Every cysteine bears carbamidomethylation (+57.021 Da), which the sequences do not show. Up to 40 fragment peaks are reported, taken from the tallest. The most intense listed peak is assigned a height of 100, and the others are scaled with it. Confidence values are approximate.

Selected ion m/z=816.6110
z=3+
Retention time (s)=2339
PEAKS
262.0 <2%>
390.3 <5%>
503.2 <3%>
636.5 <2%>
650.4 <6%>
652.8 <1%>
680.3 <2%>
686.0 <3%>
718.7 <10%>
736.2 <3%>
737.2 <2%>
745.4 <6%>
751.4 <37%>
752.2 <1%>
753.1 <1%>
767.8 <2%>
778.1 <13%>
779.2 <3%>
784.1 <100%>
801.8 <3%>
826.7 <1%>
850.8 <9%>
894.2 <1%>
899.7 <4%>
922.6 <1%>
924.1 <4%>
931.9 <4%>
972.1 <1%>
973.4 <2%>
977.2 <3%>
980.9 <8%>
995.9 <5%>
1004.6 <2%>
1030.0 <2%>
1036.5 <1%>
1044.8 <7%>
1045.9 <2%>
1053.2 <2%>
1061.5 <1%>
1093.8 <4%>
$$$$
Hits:
  SRVNS(ph)S(ph)GES(ph)GGES(ph)DEFLQSR (50%)
  S(ph)RVNS(ph)SGES(ph)GGES(ph)DEFLQSR (20%)
  S(ph)RVNSS(ph)GES(ph)GGES(ph)DEFLQSR (20%)
These differ only in where the modification sits.
Protein match: Eukaryotic translation initiation factor 5B (Eif5b, Q05D44)
Protein's organism: Mus musculus
Neutral mass: 2446.811 Da
Marked peaks for the leading candidate: y2 262.0, y4 503.2, y5 650.4, y12++ 736.2, b13++ 778.1, parent-H3PO4+++ 784.1, b15-H3PO4++ 850.8, b15++ 899.7, b16-H3PO4++ 924.1, b8 977.2, b17-H3PO4++ 980.9, b17++ 1030.0

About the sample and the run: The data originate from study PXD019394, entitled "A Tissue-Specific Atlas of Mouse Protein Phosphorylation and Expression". Source species: Mus musculus. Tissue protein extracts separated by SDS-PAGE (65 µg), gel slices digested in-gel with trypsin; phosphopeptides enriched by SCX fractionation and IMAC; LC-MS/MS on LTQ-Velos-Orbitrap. Conditions of this sample: run type: fraction series; material: testis; extract: phosphopeptides, SCX-IMAC enrichment; fraction: 2. The protein sample was treated with trypsin for digestion. The technique used to fragment the peptides was CID. Fragment m/z values are accurate only to about 0.5.